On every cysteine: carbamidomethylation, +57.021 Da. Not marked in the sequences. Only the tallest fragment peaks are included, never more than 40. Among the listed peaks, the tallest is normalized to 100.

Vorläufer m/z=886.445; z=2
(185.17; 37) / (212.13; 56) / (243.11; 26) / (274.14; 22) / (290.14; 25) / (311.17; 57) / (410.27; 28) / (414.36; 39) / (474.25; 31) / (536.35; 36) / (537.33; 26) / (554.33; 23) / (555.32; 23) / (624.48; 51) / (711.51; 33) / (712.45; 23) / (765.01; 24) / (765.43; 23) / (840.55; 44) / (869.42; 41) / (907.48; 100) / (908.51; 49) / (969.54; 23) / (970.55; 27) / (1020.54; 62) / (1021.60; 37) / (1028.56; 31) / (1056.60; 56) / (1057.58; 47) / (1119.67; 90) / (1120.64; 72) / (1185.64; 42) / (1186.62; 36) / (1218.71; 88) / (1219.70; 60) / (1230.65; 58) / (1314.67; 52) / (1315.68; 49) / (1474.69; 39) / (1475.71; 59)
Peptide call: IAICEESEESPLGPIK
ID confidence: confident
Modifications: only the fixed ones | Formula: C76H126N18O28S | Matched intensity: 33% | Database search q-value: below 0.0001 | Taxon: Nitrosopumilus maritimus
Labelled peaks: {"b2": 185.17, "y2-NH3": 243.11, "y4": 414.36, "y6": 624.48, "y7": 711.51, "y8": 840.55, "y9": 969.54, "y10": 1056.60, "y10 isotope": 1057.58, "y11": 1185.64, "y11 isotope": 1186.62, "y12": 1314.67, "y12 isotope": 1315.68, "y13": 1474.69}

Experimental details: The sample under study is from Nitrosopumilus maritimus SCM1. Conditions of this sample: strain: SCM1; material: whole cells; medium: trace metal clean medium with 1 mM ammonia. Protease: trypsin. The spectra were recorded on Orbitrap Fusion. Fragments were measured at unit resolution, so match them within 0.5 m/z.